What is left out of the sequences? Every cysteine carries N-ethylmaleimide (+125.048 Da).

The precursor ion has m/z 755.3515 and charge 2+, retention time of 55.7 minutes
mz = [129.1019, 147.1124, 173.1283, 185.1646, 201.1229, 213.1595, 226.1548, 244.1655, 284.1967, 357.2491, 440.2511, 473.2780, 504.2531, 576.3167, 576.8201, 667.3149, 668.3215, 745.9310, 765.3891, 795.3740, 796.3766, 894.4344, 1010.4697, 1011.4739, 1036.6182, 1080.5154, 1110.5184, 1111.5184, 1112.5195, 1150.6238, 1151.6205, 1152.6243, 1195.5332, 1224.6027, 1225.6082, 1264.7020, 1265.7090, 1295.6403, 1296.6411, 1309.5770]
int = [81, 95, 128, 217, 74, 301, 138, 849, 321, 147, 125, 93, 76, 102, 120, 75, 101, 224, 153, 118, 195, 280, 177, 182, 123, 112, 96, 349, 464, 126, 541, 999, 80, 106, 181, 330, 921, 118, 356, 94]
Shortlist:
  SLNDWEYEGIQR	90%
Mass error: -0.7 ppm | Matched intensity: 11% | Backbone bonds with an ion: 6 of 11 | Order taken from the database: S1-L2, Y7-E8, G9-R12
Assigned peaks: 473.2780 = y4 | 765.3891 = y6 | 894.4344 = y7 | 1080.5154 = y8 | 1195.5332 = y9 | 1309.5770 = y10 | 201.1229 = b2 | 173.1283 = a2
Further peaks fit a co-eluting peptide: VLALTDVQYANSGR/2 at m/z 753.90, with 213.1595 = b2 | 284.1967 = b3 | 504.2531 = y5 | 667.3149 = y6 | 795.3740 = y7 | 1110.5184 = y10

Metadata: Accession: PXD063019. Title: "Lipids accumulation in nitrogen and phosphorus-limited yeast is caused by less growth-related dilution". The study covers Yarrowia lipolytica and Rhodotorula toruloides. Conditions of this sample: strain: IFO0880; material: cells; method: label-free data-dependent acquisition, Orbitrap Fusion Lumos. Enzyme: trypsin. Peptide fragmentation: HCD.